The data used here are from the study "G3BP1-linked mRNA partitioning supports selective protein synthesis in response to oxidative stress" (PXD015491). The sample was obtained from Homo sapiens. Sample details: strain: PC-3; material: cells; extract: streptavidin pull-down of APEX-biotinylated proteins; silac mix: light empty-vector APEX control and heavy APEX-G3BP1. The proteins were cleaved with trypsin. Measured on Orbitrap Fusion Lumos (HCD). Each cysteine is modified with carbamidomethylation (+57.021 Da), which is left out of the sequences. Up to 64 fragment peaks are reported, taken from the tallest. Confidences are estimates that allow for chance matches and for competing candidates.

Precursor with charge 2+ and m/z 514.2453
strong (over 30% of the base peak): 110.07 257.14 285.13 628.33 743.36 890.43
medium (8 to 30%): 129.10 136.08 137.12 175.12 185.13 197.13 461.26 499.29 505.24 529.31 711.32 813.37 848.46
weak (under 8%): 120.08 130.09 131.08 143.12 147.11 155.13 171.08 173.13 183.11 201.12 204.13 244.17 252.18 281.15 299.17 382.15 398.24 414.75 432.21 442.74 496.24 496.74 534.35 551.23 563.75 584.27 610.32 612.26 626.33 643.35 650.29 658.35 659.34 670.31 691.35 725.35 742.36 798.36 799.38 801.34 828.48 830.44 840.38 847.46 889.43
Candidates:
#1 HFDETVNR[Label:13C(6)15N(4)] (confidence 99%)
Calculated monoisotopic mass: 1026.4758 Da
Precursor mass error: +0.2 ppm
Matched intensity: 57%
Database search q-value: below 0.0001
Organism: Homo sapiens
Stretches of unproven order: none
Annotation: 110.07 imm. H | 120.08 imm. F | 173.13 int. TV-CO | 183.11 int. TV-H2O | 185.13 y1 | 201.12 int. TV | 257.14 a2 | 285.13 b2 | 299.17 y2 | 382.15 b3-H2O | 398.24 y3 | 499.29 y4 | 505.24 prec-H2O(2+) | 610.32 y5-H2O | 628.33 y5 | 725.35 y6-H2O | 743.36 y6 | 890.43 y7